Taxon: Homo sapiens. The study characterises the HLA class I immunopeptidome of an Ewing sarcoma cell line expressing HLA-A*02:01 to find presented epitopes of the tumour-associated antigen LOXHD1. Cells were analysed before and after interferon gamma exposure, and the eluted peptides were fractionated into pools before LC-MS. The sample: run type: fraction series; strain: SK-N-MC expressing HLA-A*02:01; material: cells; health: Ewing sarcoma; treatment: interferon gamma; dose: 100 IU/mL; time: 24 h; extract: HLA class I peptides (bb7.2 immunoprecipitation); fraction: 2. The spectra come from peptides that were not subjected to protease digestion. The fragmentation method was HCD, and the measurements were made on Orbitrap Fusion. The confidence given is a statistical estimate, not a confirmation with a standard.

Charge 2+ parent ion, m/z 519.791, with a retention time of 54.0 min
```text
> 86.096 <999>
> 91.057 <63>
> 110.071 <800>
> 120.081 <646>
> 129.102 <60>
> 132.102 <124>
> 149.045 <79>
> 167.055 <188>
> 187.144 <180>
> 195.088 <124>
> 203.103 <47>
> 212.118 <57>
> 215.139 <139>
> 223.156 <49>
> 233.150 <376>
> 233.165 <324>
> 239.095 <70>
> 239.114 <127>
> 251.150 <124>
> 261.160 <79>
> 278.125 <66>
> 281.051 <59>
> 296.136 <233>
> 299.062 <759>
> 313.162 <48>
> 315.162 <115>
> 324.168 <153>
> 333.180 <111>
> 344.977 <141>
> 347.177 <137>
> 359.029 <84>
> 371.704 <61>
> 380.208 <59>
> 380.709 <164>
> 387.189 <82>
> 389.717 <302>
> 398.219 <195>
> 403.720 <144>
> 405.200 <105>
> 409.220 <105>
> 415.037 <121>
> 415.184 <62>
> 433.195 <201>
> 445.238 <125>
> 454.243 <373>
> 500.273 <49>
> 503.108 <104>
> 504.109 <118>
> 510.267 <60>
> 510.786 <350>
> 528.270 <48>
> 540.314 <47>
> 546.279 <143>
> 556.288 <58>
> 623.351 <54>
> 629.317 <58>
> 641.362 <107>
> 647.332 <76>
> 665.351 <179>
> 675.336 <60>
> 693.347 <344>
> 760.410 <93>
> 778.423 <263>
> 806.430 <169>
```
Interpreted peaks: 132.102 y(1) +I, 233.150 y(2) +T, 540.314 y(5) +GHL, 641.362 y(6) +T, 778.423 y(7) +H, 389.717 y(7)++, 261.160 b(2) +FL, 398.219 b(3) +H, 556.288 b(5) +TG, 693.347 b(6) +H, 347.177 b(6)++, 806.430 b(7) +L, 403.720 b(7)++, 454.243 b(8)++ +T, 215.139 y(2)-H2O, 623.351 y(6)-H2O, 760.410 y(7)-H2O, 380.709 y(7)-H2O++, 380.208 b(3)-H2O, 675.336 b(6)-H2O, 445.238 b(8)-H2O++, 233.165 a(2), 665.351 a(6), 510.786 precursor-H2O++, 195.088 internal GH, 223.156 internal LH-CO, 239.114 internal HT, 251.150 internal LH, 278.125 internal HTG-H2O, 296.136 internal HTG, 409.220 internal LHTG, 433.195 internal HTGH, 86.096 Imm-L/I, 110.071 Imm-H, 120.081 Imm-F
Interpretation: FLHTGHLTI
Chance of being right: 0.99
PTMs: none; Elemental formula: C49H75N13O12; Monoisotopic mass: 1037.5658 Da; Bonds covered: 7 of 8; Source protein: Cysteine--tRNA ligase, cytoplasmic (CARS1, P49589); Location: 394-402; Neutral mass: 1037.567 Da; Stretches of unproven order: F1-L2